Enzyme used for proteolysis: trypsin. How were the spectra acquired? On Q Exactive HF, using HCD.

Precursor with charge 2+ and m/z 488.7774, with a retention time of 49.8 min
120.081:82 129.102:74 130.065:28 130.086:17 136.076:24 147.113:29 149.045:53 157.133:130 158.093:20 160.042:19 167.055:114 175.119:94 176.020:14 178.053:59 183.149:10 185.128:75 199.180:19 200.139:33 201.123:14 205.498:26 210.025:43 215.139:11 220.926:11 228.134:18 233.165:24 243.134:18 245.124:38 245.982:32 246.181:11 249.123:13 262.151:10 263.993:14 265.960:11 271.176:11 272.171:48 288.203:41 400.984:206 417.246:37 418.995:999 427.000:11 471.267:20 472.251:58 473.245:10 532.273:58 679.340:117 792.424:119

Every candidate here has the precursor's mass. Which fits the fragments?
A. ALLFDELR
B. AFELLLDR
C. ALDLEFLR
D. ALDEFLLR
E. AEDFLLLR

A
In terms of matched b and y ions, the counts are 7 for A, 1 for B, 4 for C, 4 for D and 2 for E.

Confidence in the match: 99%
Ions assigned: 120.081: immonium F; 157.133: a2; 158.093: y1-NH3; 175.119: y1; 185.128: b2; 271.176: y2-NH3; 288.203: y2; 417.246: y3; 532.273: y4; 679.340: y5; 792.424: y6